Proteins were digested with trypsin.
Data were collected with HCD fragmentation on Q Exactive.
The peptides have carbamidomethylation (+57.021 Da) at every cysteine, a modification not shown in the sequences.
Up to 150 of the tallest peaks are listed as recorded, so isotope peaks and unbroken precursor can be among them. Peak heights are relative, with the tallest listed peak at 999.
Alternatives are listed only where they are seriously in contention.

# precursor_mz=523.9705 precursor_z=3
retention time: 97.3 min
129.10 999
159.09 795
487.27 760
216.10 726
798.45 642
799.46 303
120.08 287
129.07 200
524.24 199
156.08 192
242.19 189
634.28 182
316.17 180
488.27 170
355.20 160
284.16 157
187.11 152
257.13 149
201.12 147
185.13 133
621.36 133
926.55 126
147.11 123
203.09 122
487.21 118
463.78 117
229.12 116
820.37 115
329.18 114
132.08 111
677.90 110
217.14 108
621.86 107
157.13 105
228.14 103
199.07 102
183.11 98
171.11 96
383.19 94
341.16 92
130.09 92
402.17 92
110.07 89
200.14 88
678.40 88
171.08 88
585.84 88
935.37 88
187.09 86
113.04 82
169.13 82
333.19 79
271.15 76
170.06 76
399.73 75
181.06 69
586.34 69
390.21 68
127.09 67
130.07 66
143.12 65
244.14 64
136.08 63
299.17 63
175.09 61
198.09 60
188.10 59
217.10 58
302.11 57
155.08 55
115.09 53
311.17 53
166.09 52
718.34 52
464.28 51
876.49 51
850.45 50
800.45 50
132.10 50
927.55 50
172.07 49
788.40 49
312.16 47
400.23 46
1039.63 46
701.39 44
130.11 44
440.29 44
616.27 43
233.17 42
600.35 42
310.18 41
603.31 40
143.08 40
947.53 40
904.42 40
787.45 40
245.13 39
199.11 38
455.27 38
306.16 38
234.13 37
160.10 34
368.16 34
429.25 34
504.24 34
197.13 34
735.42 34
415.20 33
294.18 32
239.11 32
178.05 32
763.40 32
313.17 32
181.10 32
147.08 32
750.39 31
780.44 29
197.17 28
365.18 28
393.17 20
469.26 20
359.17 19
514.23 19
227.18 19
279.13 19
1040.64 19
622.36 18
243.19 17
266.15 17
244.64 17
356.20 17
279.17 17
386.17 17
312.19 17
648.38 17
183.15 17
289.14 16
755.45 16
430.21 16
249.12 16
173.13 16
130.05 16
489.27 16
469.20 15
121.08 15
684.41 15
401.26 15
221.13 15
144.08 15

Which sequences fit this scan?
1) TNLAMLKPTIPGWK | 99%

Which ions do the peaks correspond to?
y1 at 147.11; y2 at 333.19; y3 at 390.21; y4 at 487.27; y4++ at 244.14; y5 at 600.35; y7 at 798.45; y7++ at 399.73; y8 at 926.55; y8++ at 463.78; y9 at 1039.63; y10++ at 585.84; y11++ at 621.36; y12++ at 677.90; b2 at 216.10; b3 at 329.18; b4 at 400.23; y1-H2O at 129.10; y1-NH3 at 130.09; y2-NH3 at 316.17; y4-H2O at 469.26; y7-H2O at 780.44; y8-NH3++ at 455.27; b2-H2O at 198.09; b2-NH3 at 199.07; b3-H2O at 311.17; b3-NH3 at 312.16; b4-NH3 at 383.19; b5-NH3 at 514.23; a2 at 188.10; internal PG-CO at 127.09; internal PG at 155.08; internal LA-CO at 157.13; internal PT-CO at 171.11; internal AM-CO at 175.09; internal PT-H2O at 181.10; internal LA at 185.13; internal PT at 199.11; internal NL-CO at 200.14; internal AM at 203.09; internal ML-CO at 217.14; internal NL at 228.14; internal LK at 242.19; internal ML at 245.13; internal PTI-H2O at 294.18; internal NLA at 299.17; internal PTI at 312.19; internal PGW at 341.16; internal LAML at 429.25; internal NLAM at 430.21; internal LKPT at 440.29; imm(W) at 159.09; imm(W) M+1 at 160.10; b2 M+1 at 217.10; internal LK M+1 at 243.19; y4++ M+1 at 244.64; y8++ M+1 at 464.28; y4 M+1 at 488.27; y4 M+2 at 489.27; y10++ M+1 at 586.34; y11++ M+1 at 621.86; y11++ M+2 at 622.36; y12++ M+1 at 678.40; y7 M+1 at 799.46; y7 M+2 at 800.45; y8 M+1 at 927.55; y9 M+1 at 1040.64

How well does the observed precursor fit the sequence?
Against the calculated m/z of 523.9656, the error is +9.4 ppm.

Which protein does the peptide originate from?
phosphoenolpyruvate carboxykinase (GTP) (NEMVEDRAFT_v1g103590, A7S418), residues 287 to 300.